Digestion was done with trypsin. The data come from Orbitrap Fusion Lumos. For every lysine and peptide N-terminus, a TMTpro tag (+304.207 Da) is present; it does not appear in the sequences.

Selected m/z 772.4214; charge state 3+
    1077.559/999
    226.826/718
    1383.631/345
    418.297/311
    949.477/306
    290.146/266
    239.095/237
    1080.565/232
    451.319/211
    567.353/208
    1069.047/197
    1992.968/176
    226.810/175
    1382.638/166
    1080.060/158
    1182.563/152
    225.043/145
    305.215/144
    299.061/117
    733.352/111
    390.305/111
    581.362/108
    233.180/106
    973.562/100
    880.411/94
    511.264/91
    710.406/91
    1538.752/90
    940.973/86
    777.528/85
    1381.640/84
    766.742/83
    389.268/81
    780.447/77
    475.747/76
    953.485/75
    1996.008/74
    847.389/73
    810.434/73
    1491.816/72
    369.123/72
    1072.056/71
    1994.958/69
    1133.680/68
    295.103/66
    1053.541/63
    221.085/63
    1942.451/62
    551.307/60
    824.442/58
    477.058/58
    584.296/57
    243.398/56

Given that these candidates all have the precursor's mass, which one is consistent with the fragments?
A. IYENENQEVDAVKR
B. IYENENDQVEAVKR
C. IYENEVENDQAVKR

B, sequence IYENENDQVEAVKR.

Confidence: 0.99
Annotated peaks:
m/z 777.528: y4+
m/z 389.268: y4++
m/z 1133.680: y7+
m/z 567.353: y7++
m/z 1491.816: y10+
m/z 949.477: y13++
m/z 418.297: b1+
m/z 581.362: b2+
m/z 710.406: b3+
m/z 824.442: b4+
m/z 953.485: b5+
m/z 1182.563: b7+
m/z 1538.752: b10+
m/z 940.973: y13-NH3++
m/z 390.305: a1+
m/z 766.742: precursor-NH3+++
m/z 305.215: whole tag